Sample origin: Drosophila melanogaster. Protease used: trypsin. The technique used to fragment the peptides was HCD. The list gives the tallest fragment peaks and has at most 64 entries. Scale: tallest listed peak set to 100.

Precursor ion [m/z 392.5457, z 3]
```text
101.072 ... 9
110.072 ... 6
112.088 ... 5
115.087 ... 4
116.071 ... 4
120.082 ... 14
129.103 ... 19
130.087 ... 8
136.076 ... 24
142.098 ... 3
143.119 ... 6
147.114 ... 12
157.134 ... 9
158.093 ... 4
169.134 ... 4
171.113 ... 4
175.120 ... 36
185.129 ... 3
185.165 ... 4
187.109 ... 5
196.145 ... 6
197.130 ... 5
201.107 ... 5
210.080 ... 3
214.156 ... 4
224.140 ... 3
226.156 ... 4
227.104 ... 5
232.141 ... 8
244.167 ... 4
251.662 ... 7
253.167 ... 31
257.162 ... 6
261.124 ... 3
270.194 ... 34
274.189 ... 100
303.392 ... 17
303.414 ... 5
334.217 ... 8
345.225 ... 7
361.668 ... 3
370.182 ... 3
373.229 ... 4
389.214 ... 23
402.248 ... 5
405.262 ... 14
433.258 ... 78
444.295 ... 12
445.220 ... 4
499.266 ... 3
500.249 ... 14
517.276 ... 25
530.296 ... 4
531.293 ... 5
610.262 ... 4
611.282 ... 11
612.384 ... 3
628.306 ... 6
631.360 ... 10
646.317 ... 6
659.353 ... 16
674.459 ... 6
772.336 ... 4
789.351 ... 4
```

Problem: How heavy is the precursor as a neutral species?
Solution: 1174.615 Da = 3 × (m/z − 1.00728).

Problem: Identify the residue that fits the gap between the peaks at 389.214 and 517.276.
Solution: They sit 128.062 apart, and that matches glutamine (Q) (residue mass 128.059).

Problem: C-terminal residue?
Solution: R = arginine.

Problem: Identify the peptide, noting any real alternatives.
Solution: LRYPEQDVR
Match probability: 99%
Lower-ranked matches: none found

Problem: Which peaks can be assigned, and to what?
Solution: [(101.07, "Q immonium"), (112.09, "R-NH3 immonium"), (136.08, "Y immonium"), (158.09, "y1-NH3+"), (175.12, "y1+"), (227.10, "int. PE"), (253.17, "b2-NH3+"), (257.16, "y2-NH3+"), (261.12, "int. YP"), (270.19, "b2+"), (274.19, "y2+"), (389.21, "y3+"), (405.26, "a3+"), (433.26, "b3+"), (499.27, "y4-H2O+"), (500.25, "y4-NH3+"), (517.28, "y4+"), (628.31, "y5-H2O+"), (631.36, "a5+"), (646.32, "y5+"), (659.35, "b5+")]

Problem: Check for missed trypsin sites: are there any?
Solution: Uncut after R2; total 1.